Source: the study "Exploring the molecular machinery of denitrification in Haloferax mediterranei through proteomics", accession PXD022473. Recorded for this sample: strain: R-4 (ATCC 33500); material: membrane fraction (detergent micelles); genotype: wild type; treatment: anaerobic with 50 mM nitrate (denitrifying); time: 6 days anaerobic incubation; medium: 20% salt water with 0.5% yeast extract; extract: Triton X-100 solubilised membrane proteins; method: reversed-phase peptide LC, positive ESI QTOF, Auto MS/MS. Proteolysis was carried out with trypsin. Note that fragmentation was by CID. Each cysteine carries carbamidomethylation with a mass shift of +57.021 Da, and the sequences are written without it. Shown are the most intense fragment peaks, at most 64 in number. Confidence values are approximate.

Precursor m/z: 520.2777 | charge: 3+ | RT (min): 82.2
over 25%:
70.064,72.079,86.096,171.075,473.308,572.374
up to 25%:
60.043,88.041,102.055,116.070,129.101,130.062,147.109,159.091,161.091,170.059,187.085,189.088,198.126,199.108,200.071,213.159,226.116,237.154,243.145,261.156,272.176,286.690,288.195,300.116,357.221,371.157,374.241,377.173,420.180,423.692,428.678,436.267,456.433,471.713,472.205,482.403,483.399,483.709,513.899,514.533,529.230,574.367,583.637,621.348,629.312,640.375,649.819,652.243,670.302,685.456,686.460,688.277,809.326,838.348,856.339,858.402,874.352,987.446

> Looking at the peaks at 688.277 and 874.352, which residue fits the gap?
The interval measures 186.075 and matches tryptophan (W), residue mass 186.079.

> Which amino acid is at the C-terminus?
K, lysine.

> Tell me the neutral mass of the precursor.
Multiplying (m/z − 1.00728) by 3 gives a neutral mass of 1557.811 Da.

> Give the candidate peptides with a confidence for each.
STEPTGDWLVVLNK, high

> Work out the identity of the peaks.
{"261.156": "y2", "374.241": "y3", "473.308": "y4", "237.154": "y4^2", "572.374": "y5", "286.690": "y5^2", "685.456": "y6", "436.267": "y7^2", "621.348": "y11^2", "189.088": "b2", "688.277": "b7", "874.352": "b8", "987.446": "b9", "129.101": "y1-H2O", "243.145": "y2-H2O", "171.075": "b2-H2O", "300.116": "b3-H2O", "856.339": "b8-H2O", "161.091": "a2", "199.108": "int PT", "213.159": "int LV", "371.157": "int PTGD", "60.043": "imm. S", "70.064": "imm. P", "72.079": "imm. V", "86.096": "imm. L/I", "102.055": "imm. E", "159.091": "imm. W"}